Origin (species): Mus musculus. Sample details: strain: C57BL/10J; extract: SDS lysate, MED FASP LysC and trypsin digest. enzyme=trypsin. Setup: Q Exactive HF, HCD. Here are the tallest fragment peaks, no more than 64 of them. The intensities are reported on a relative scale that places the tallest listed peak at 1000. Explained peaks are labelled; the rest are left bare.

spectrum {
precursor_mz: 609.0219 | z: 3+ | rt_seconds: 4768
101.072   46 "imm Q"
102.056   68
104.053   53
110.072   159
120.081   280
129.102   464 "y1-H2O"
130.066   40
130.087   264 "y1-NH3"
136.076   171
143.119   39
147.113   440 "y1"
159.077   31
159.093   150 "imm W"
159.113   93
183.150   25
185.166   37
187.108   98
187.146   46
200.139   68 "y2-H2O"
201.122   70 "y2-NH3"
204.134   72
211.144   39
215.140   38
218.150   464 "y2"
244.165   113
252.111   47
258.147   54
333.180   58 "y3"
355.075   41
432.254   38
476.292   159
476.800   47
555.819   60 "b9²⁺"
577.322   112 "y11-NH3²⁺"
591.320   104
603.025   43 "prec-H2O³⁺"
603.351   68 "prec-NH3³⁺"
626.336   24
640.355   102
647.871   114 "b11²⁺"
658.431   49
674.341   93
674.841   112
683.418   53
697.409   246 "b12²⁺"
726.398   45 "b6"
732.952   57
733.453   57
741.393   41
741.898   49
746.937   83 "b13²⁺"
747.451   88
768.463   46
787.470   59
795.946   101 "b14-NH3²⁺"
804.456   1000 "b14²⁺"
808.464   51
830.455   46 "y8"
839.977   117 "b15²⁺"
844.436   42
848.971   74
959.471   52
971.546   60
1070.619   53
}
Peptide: RQIAWALRDLAVVDAK
Conf.: 99%
Alternative assignments: none in contention
Calculated monoisotopic mass: 1824.0370 Da | Protein: Exocyst complex component 1 (Exoc1, Q8R3S6) | Precursor neutral mass: 1824.044 Da